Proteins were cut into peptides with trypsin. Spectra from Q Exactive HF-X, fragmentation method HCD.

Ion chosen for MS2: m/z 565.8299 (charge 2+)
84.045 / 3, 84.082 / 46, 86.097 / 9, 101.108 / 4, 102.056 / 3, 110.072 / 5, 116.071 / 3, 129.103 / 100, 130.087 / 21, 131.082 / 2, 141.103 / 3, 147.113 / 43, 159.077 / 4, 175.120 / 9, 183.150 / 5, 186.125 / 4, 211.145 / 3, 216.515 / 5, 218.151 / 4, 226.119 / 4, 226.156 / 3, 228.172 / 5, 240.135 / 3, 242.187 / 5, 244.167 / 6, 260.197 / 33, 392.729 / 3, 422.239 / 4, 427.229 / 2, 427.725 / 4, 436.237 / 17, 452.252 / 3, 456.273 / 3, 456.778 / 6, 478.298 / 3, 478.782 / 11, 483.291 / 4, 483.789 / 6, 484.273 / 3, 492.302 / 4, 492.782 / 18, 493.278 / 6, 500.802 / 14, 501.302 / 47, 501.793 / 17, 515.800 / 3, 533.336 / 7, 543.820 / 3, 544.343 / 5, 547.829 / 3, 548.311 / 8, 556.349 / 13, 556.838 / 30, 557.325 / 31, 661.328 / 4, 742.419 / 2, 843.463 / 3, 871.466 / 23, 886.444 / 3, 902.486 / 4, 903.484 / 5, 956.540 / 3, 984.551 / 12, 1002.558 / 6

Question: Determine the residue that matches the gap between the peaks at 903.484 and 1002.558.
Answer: The residue mass of valine (V) is 99.068, which matches the gap of 99.074.

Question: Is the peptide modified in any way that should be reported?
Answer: None to report.

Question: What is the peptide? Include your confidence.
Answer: KVERQTELK (prob. 99%)

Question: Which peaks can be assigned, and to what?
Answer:
84.05 → Imm-E-H2O
84.08 → Imm-K-NH3
86.10 → Imm-L/I
101.11 → a1
102.06 → Imm-E
129.10 → y1-H2O
130.09 → y1-NH3
147.11 → y1
211.15 → b2-NH3
228.17 → b2
242.19 → y2-H2O
260.20 → y2
427.23 → b7-H2O²⁺
427.73 → b7-NH3²⁺
436.24 → b7²⁺
452.25 → y7²⁺
484.27 → b8-NH3²⁺
492.78 → b8²⁺
493.28 → y8-NH3²⁺
501.79 → y8²⁺
557.33 → p-NH3²⁺
742.42 → b6
871.47 → b7
903.48 → y7
984.55 → b8
1002.56 → y8

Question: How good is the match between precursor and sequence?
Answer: The m/z should be 565.8300 in theory, so the error is -0.2 ppm.

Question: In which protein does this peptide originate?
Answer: Polyadenylate-binding protein 1 (Pabpc1, P29341), residues 269 to 277 (shared; other genes: 1).